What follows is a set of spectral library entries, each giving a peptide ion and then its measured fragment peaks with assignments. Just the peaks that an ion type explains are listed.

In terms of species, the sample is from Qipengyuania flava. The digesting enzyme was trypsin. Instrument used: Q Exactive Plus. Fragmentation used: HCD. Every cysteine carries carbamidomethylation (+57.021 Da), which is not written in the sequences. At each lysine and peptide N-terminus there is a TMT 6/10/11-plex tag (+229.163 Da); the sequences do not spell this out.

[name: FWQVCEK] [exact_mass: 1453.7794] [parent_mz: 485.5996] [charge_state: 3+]
#m/z	intensité	attribution
101.071	140	Imm-Q
102.055	68	Imm-E
120.081	251	Imm-F
133.043	226	Imm-C(cam)
159.091	97	Imm-W
230.170	999	whole tag
349.243	119	a1
376.275	678	y1
377.238	412	b1
505.317	596	y2
535.320	99	a2
563.316	438	b2
663.381	152	a3
665.347	664	y3
691.375	660	b3
764.416	129	y4
790.447	96	b4
END
Certainty: 99%

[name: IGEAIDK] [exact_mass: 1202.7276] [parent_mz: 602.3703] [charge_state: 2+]
#m/z	intensité	attribution
102.055	30	Imm-E
230.170	999	whole tag
315.259	214	a1
343.253	259	b1
376.275	698	y1
400.277	81	b2
491.302	114	y2
501.325	30	a3
529.318	208	b3
600.355	160	b4
675.425	149	y4
713.441	88	b5
828.462	274	b6
861.485	336	y6
END
Certainty: 99%

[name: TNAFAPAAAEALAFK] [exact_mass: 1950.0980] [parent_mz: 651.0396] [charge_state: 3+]
#m/z	intensité	attribution
102.055	33	Imm-E
120.080	121	Imm-F
141.102	67	int AP-CO
143.081	39	int AA
157.133	67	int AL-CO
169.097	199	int AP
173.093	32	int AE-CO
185.128	33	int AL
201.087	187	int AE
230.171	152	whole tag
240.134	405	int APA
272.123	124	int AAE
311.172	115	int APAA
376.275	539	y1
440.213	168	int PAAAE
445.255	18	b2
511.252	37	int PAAAEA
516.297	95	b3
523.346	711	y2
594.380	627	y3
635.370	25	a4
663.366	235	b4
707.467	251	y4
734.401	999	b5
778.503	91	y5
902.486	132	b7
907.544	38	y6
973.527	136	b8
978.592	21	y7
1044.562	26	b9
1173.611	28	b10
END
Certainty: 99%